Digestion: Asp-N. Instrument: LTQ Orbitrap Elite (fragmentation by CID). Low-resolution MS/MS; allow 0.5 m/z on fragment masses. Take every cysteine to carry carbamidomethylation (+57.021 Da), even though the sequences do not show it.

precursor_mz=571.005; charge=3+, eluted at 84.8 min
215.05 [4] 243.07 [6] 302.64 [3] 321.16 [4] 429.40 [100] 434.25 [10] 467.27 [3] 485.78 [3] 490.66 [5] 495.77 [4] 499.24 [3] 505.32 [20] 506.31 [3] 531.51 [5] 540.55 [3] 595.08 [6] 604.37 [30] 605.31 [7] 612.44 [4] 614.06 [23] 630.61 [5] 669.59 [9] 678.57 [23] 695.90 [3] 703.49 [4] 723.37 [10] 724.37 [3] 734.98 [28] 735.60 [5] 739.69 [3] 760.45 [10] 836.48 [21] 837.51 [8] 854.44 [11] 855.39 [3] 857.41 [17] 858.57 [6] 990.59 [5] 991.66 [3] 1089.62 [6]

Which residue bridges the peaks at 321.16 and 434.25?
It works out to 113.09, which fits leucine or isoleucine (L/I) (residue mass 113.08).

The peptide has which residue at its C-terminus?
Lysine [K].

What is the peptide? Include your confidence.
ELLEGKALPGVVALSSK (99%)

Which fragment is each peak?
mz,ion
215.05,a2
243.07,b2
302.64,y6^2
321.16,y3
429.40,y9^2
434.25,y4
485.78,y10^2
495.77,b10-18^2
505.32,y5
506.31,y5 iso1
604.37,y6
605.31,y6 iso1
614.06,y13^2
669.59,y14-18^2
678.57,y14^2
695.90,b14^2
703.49,y7
723.37,b7-18
734.98,y15^2
739.69,b15^2
760.45,y8
836.48,b8-18
854.44,b8
855.39,b8 iso1
857.41,y9
858.57,y9 iso1
990.59,b10-18
991.66,b10-18 iso1
1089.62,b11-18

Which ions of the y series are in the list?
y3, y4, y5, y6, y7, y8, y9, y10, y13, y14 and y15.

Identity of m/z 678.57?
m/z 678.57: y14^2, the last 14 residues (EGKALPGVVALSSK), charge 2+.

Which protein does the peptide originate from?
Phosphoglycerate kinase (pgk1, O60101), residues 398 to 414.